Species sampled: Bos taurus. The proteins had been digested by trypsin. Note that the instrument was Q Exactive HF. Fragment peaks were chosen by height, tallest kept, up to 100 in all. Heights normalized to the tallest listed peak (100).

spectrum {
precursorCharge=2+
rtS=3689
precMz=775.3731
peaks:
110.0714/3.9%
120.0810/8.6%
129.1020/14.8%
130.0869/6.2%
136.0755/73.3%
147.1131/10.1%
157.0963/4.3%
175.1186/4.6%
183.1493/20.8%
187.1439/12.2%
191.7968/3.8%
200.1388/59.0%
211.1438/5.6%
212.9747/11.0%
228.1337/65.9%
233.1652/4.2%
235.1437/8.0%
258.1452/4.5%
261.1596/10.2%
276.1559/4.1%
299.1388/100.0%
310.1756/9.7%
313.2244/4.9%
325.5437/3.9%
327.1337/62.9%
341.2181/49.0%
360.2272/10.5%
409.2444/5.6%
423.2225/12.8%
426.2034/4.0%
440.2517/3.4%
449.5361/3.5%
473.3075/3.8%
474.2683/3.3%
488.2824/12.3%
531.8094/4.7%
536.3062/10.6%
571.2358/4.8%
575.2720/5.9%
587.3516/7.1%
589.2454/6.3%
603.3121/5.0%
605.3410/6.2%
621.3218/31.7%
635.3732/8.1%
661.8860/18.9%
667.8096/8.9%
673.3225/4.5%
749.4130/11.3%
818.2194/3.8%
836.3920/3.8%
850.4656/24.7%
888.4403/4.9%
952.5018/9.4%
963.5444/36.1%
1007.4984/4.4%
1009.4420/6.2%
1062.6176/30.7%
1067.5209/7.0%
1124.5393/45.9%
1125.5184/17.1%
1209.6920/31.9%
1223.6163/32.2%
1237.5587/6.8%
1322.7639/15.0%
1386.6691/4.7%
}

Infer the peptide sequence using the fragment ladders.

The neutral mass of the precursor (m/z 775.3731, 2+) is 1548.732 Da.

y series, C-terminal residue first, counted from water plus a proton (19.018):
y1 147.1131: +128.0953 = K
y2 276.1559: +129.0428 = E
y3 423.2225: +147.0666 = F
y4 536.3062: +113.0837 = L/I
y5 635.3732: +99.0670 = V
y? 952.5018: +317.1286 = a gap, perhaps M + W
y? 1067.5209: +115.0191 = D
y? 1124.5393: +57.0184 = G
y? 1223.6163: +99.0770 = V
y? 1386.6691: +163.0528 = Y
How far from the last y ion to MH+? 163.07 = Y

b ions: N-terminus first, starting mass one proton (1.007):
b2 327.1337: +326.1264 = possibly Y + Y
b3 426.2034: +99.0697 = V

These steps get as far as YYVGD[gap 317.1286]VLFEK, leaving the gaps open. Leu and Ile weigh the same, so both are written L.

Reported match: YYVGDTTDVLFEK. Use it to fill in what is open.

TTD weighs 317.122, for the gap of 317.1286.
The whole peptide comes to 1548.735 Da, against 1548.732 measured.

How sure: secure, 99%
Marked peaks: 299.14 = a2, 136.08 = Y immonium, 327.13 = b2, 1124.54 = y10, 1223.62 = y11, 129.10 = y1-H2O, 423.22 = y3, 536.31 = y4, 360.23 = int VLF, 147.11 = y1, 952.50 = y8, 120.08 = F immonium, 635.37 = y5, 1067.52 = y9, 130.09 = y1-NH3, 603.31 = y11-H2O(2+), 1386.67 = y12, 258.15 = y2-H2O, 276.16 = y2, 426.20 = b3
Apparently also in the isolation window: NILFVITKPDVYK, 2+, precursor 775.45. Ions: 228.13 = b2, 310.18 = y2, 341.22 = b3, 409.24 = y3, 488.28 = b4, 587.35 = b5, 621.32 = y5, 749.41 = y6, 850.47 = y7, 963.54 = y8, 1062.62 = y9, 1209.69 = y10, 1322.76 = y11